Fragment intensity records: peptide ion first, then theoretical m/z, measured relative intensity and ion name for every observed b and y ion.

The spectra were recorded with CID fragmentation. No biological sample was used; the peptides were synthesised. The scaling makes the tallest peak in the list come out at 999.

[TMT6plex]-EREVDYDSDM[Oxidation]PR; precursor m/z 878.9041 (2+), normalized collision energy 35
272.172 ... 20 <y2>; 359.213 ... 30 <b1>; 419.207 ... 260 <y3>; 515.314 ... 10 <b2>; 557.229 ... 320 <y9++>
612.291 ... 10 <b8++>; 621.266 ... 430 <y5>; 669.804 ... 10 <b9++>; 699.801 ... 80 <y11++>; 736.293 ... 20 <y6>
743.425 ... 30 <b4>; 791.848 ... 50 <b11++>; 858.452 ... 999 <b5>; 899.356 ... 500 <y7>; 1014.383 ... 30 <y8>
1021.515 ... 30 <b6>; 1113.452 ... 10 <y9>; 1136.542 ... 759 <b7>; 1242.494 ... 20 <y10>; 1338.601 ... 719 <b9>
1398.595 ... 10 <y11>; 1485.636 ... 40 <b10>

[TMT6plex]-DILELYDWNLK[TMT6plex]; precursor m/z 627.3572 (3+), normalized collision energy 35
188.642 ... 12 <y1++>; 302.205 ... 87 <y3++>; 376.276 ... 999 <y1>; 395.245 ... 87 <y4++>; 452.758 ... 75 <y5++>
489.360 ... 474 <y2>; 534.290 ... 62 <y6++>; 571.365 ... 62 <b3>; 590.832 ... 137 <y7++>; 603.403 ... 425 <y3>
655.353 ... 12 <y8++>; 700.408 ... 200 <b4>; 789.482 ... 62 <y4>; 813.492 ... 387 <b5>; 904.509 ... 87 <y5>
976.555 ... 237 <b6>; 1067.572 ... 12 <y6>; 1091.582 ... 412 <b7>; 1277.661 ... 50 <b8>

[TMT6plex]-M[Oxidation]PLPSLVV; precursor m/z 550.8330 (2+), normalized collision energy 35
217.155 ... 182 <y2>; 514.324 ... 363 <y5>; 587.342 ... 363 <b3>; 884.511 ... 999 <b6>

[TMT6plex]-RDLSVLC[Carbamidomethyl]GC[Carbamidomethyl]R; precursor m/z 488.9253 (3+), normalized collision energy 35
175.119 ... 121 <y1>; 193.639 ... 88 <b1++>; 251.153 ... 593 <b2++>; 276.604 ... 33 <y4++>; 307.695 ... 110 <b3++>
333.147 ... 176 <y5++>; 335.150 ... 66 <y2>; 351.211 ... 274 <b4++>; 382.681 ... 55 <y6++>; 386.271 ... 516 <b1>
392.171 ... 516 <y3>; 400.745 ... 351 <b5++>; 426.197 ... 33 <y7++>; 457.287 ... 724 <b6++>; 482.739 ... 461 <y8++>
501.298 ... 66 <b2>; 537.302 ... 351 <b7++>; 540.252 ... 55 <y9++>; 552.202 ... 999 <y4>; 565.813 ... 274 <b8++>
614.382 ... 55 <b3>; 645.828 ... 505 <b9++>; 665.286 ... 648 <y5>; 701.414 ... 55 <b4>; 764.354 ... 132 <y6>
800.483 ... 121 <b5>; 851.386 ... 66 <y7>; 913.567 ... 22 <b6>; 964.470 ... 187 <y8>; 1079.497 ... 11 <y9>

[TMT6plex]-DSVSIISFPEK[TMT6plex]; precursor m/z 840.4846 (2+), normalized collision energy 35
345.197 ... 100 <b1>; 376.276 ... 280 <y1>; 432.229 ... 130 <b2>; 475.281 ... 10 <y6++>; 505.318 ... 30 <y2>
531.298 ... 160 <b3>; 531.823 ... 30 <y7++>; 602.371 ... 999 <y3>; 618.330 ... 310 <b4>; 731.414 ... 400 <b5>
749.440 ... 260 <y4>; 844.498 ... 160 <b6>; 931.530 ... 240 <b7>; 949.556 ... 400 <y6>; 1062.640 ... 120 <y7>
1078.598 ... 120 <b8>; 1149.672 ... 230 <y8>; 1248.740 ... 50 <y9>; 1304.694 ... 70 <b10>; 1335.772 ... 90 <y10>

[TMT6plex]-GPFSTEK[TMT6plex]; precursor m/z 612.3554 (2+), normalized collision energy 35
287.192 ... 491 <b1>; 347.203 ... 49 <y4++>; 376.276 ... 999 <y1>; 384.244 ... 82 <b2>; 420.737 ... 33 <y5++>
469.263 ... 131 <y6++>; 505.318 ... 459 <y2>; 531.313 ... 459 <b3>; 606.366 ... 475 <y3>; 618.345 ... 164 <b4>
693.398 ... 590 <y4>; 719.393 ... 164 <b5>; 840.466 ... 344 <y5>; 848.435 ... 688 <b6>; 937.519 ... 999 <y6>

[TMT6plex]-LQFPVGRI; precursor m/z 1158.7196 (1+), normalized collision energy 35
343.254 ... 60 <b1>; 471.313 ... 579 <b2>; 541.346 ... 170 <y5>; 618.381 ... 939 <b3>; 688.414 ... 140 <y6>
715.434 ... 70 <b4>; 814.502 ... 539 <b5>; 816.473 ... 70 <y7>; 871.524 ... 270 <b6>; 1027.625 ... 999 <b7>

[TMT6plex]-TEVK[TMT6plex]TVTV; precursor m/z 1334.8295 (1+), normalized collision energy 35
460.260 ... 70 <b2>; 559.329 ... 90 <b3>; 776.508 ... 150 <y5>; 875.576 ... 150 <y6>; 916.587 ... 709 <b4>
1004.619 ... 90 <y7>; 1017.634 ... 589 <b5>; 1116.703 ... 999 <b6>; 1217.751 ... 559 <b7>

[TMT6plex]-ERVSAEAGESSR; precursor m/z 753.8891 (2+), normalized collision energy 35
262.151 ... 30 <y2>; 349.183 ... 539 <y3>; 359.213 ... 80 <b1>; 451.251 ... 50 <b6++>; 478.226 ... 10 <y4>
486.769 ... 40 <b7++>; 515.314 ... 220 <b2>; 535.247 ... 80 <y5>; 574.786 ... 739 <y11++>; 579.801 ... 150 <b9++>
606.284 ... 999 <y6>; 614.382 ... 110 <b3>; 623.317 ... 70 <b10++>; 666.833 ... 350 <b11++>; 701.414 ... 20 <b4>
735.327 ... 390 <y7>; 772.451 ... 100 <b5>; 806.364 ... 50 <y8>; 893.396 ... 200 <y9>; 901.494 ... 829 <b6>
972.531 ... 40 <b7>; 992.464 ... 310 <y10>; 1029.553 ... 60 <b8>; 1148.565 ... 80 <y11>; 1158.595 ... 639 <b9>
1245.627 ... 30 <b10>; 1332.659 ... 220 <b11>

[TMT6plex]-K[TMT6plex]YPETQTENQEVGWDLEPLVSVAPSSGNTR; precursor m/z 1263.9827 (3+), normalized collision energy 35
447.231 ... 10 <y4>; 488.797 ... 30 <b4++>; 534.263 ... 20 <y5>; 587.428 ... 50 <b1>; 603.350 ... 20 <b6++>
621.295 ... 20 <y6>; 718.348 ... 480 <y7>; 750.491 ... 80 <b2>; 763.912 ... 10 <y15++>; 775.417 ... 30 <b9++>
789.385 ... 390 <y8>; 821.426 ... 20 <y16++>; 839.446 ... 60 <b10++>; 847.544 ... 10 <b3>; 888.453 ... 110 <y9>
903.967 ... 270 <b11++>; 914.465 ... 10 <y17++>; 953.502 ... 350 <b12++>; 975.485 ... 539 <y10>; 976.587 ... 240 <b4>
982.012 ... 150 <b13++>; 992.510 ... 30 <y19++>; 1057.032 ... 30 <y20++>; 1074.554 ... 250 <y11>; 1077.635 ... 30 <b5>
1121.061 ... 20 <y21++>; 1132.565 ... 490 <b15++>; 1178.082 ... 30 <y22++>; 1187.638 ... 20 <y12>; 1189.107 ... 190 <b16++>
1205.693 ... 70 <b6>; 1242.604 ... 230 <y23++>; 1253.629 ... 120 <b17++>; 1284.691 ... 689 <y13>; 1293.128 ... 30 <y24++>
1302.155 ... 50 <b18++>; 1306.741 ... 20 <b7>; 1357.157 ... 20 <y25++>; 1358.697 ... 210 <b19++>; 1408.231 ... 789 <b20++>
1413.733 ... 110 <y14>; 1435.783 ... 60 <b8>; 1451.747 ... 160 <b21++>; 1501.282 ... 300 <b22++>; 1526.817 ... 140 <y15>
1536.800 ... 999 <b23++>; 1549.826 ... 30 <b9>; 1585.327 ... 10 <b24++>; 1602.260 ... 30 <y29++>; 1628.843 ... 20 <b25++>
1641.844 ... 130 <y16>; 1672.359 ... 20 <b26++>; 1677.885 ... 40 <b10>; 1700.869 ... 30 <b27++>; 1757.891 ... 10 <b28++>
1806.927 ... 70 <b11>; 1808.415 ... 50 <b29++>; 1827.924 ... 30 <y17>; 1884.945 ... 170 <y18>; 1905.996 ... 70 <b12>
1963.017 ... 20 <b13>; 1984.013 ... 30 <y19>